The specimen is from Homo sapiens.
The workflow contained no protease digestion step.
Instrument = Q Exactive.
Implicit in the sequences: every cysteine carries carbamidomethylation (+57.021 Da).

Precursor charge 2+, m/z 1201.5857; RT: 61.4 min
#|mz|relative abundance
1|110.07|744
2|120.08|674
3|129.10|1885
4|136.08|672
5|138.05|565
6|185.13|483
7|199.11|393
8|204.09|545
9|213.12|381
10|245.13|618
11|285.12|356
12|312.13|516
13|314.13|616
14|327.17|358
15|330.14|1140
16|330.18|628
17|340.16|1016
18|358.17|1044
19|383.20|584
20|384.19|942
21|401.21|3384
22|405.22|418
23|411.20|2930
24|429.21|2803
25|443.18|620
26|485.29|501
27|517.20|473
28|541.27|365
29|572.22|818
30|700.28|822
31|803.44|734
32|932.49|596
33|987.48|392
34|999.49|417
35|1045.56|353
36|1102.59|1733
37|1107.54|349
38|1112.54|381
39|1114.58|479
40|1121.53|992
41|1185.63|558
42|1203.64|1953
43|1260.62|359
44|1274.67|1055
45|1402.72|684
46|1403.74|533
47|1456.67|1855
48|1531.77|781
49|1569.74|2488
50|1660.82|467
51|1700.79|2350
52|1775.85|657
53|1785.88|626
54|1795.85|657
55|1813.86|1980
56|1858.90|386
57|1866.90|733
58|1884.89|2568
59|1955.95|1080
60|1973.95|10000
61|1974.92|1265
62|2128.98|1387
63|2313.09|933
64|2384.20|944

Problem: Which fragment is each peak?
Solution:
m/z 185.13: internal LA
m/z 199.11: internal PT
m/z 245.13: internal IM
m/z 312.13: b5-H2O
m/z 314.13: internal PTD
m/z 330.14: b5
m/z 358.17: internal QATG
m/z 401.21: a6
m/z 405.22: y4
m/z 411.20: b6-H2O
m/z 429.21: b6
m/z 443.18: internal PTDE
m/z 572.22: internal PTDEE
m/z 700.28: internal PTDEEQ
m/z 803.44: y7
m/z 932.49: y8
m/z 987.48: y18++
m/z 1045.56: y9
m/z 1102.59: y10
m/z 1112.54: b22-H2O++
m/z 1121.53: b22++
m/z 1185.63: y11-H2O
m/z 1203.64: y11
m/z 1274.67: y12
m/z 1402.72: y13
m/z 1531.77: y14
m/z 1660.82: y15
m/z 1775.85: y16
m/z 1858.90: y17-H2O
m/z 1955.95: y18-H2O
m/z 1973.95: y18
m/z 2128.98: b21
m/z 2313.09: b23

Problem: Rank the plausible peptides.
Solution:
1. ASGGGVPTDEEQATGLEREIMLAA - 90%